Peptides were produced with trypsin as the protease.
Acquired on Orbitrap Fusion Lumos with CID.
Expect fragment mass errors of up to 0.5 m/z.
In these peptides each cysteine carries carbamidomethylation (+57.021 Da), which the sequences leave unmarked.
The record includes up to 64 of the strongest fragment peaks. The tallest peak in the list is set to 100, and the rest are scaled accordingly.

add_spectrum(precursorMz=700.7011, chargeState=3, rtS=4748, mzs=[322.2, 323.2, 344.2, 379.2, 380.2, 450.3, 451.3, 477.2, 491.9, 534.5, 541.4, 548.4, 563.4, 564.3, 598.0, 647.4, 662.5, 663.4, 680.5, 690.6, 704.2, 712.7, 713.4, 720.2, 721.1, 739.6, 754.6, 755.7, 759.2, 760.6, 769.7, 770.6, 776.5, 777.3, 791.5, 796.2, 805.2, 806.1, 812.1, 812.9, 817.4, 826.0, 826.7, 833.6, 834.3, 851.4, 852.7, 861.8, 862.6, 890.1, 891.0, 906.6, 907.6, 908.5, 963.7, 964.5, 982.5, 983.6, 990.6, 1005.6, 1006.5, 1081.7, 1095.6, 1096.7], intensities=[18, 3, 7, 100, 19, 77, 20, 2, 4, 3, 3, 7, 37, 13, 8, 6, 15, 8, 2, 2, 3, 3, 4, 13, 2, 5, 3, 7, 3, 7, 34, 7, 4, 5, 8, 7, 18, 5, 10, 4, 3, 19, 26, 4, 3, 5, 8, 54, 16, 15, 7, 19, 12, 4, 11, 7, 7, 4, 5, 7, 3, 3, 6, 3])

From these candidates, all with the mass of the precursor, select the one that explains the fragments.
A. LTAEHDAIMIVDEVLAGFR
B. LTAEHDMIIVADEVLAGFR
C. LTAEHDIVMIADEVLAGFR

A
b and y ions matched: 20 for A, 15 for B and 15 for C.

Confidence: almost certain
Explained peaks:
  322.2 y2
  379.2 y3
  380.2 y3 13C
  450.3 y4
  451.3 y4 13C
  491.9 b9++
  548.4 b10++
  563.4 y5
  564.3 y5 13C
  598.0 b11++
  662.5 y6
  663.4 y6 13C
  720.2 b13++
  769.7 b14++
  791.5 y7
  826.0 b15++
  851.4 b8
  861.8 b16++
  890.1 b17++
  906.6 y8
  907.6 y8 13C
  963.7 b18++
  982.5 b9
  983.6 b9 13C
  1005.6 y9
  1006.5 y9 13C
  1095.6 b10
  1096.7 b10 13C